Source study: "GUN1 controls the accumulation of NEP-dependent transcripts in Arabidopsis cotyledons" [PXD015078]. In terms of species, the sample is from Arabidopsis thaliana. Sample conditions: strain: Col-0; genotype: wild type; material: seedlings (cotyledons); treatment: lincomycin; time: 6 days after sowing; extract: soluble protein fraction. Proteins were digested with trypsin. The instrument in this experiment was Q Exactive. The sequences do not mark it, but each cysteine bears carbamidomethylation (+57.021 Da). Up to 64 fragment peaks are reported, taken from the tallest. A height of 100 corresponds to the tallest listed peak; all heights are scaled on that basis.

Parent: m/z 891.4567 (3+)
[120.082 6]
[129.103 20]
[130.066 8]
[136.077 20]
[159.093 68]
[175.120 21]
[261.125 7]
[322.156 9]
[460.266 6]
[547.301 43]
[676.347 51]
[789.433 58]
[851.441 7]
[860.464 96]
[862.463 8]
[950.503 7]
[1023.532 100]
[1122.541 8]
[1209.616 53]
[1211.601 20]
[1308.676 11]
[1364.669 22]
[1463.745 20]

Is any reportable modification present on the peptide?
No, none to report.

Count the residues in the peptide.
The peptide is 22 residues long.

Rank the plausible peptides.
IKDYPYAVDGLEVWYAIESWVR (confident)

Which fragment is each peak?
136.077 imm(Y)
159.093 imm(W)
175.120 y1
261.125 YP internal
460.266 y3
547.301 y4
676.347 y5
789.433 y6
851.441 b7
860.464 y7
950.503 b8
1023.532 y8
1122.541 b10
1209.616 y9
1308.676 y10
1364.669 b12
1463.745 b13

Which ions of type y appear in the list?
y1, y3, y4, y5, y6, y7, y8, y9 and y10.